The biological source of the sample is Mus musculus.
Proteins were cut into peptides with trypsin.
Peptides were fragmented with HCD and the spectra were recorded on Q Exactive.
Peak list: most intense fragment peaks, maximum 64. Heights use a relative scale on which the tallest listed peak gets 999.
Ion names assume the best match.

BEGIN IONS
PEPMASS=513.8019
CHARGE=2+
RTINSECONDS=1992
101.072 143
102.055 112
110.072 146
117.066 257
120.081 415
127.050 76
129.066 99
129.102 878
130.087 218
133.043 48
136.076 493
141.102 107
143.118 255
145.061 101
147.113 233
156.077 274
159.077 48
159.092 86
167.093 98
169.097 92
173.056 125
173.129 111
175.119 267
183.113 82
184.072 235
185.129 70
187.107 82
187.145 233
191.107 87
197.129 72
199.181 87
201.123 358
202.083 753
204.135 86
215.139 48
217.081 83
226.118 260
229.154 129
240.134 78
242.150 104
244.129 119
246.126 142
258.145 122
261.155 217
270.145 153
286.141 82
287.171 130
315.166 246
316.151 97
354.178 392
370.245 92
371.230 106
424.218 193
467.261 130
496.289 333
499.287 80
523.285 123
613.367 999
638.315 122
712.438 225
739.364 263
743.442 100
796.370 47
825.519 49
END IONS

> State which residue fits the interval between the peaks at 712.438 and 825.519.
The spacing comes out at 113.081. That corresponds to leucine or isoleucine (L/I), residue mass 113.084.

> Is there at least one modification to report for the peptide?
Yes. Reportable: carbamidomethylation on the N-terminus.

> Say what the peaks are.
147.113: y1, 613.367: y5, 712.438: y6, 825.519: y7, 145.061: b1, 202.083: b2, 315.166: b3, 129.102: y1-H2O, 130.087: y1-NH3, 370.245: y3-H2O, 371.230: y3-NH3, 499.287: y4-NH3, 184.072: b2-H2O, 117.066: a1, 287.171: a3, 354.178: PQQ internal, 467.261: PQQI internal, 101.072: imm. Q

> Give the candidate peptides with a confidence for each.
* [Carbamidomethyl]-SGLVPQQIK (85%)

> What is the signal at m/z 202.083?
The peak at m/z 202.083 is the ion b2, which here means the first 2 residues (SG), charge 1+.

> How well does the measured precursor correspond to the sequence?
Using the theoretical m/z of 513.8007, one obtains an error of +2.2 ppm.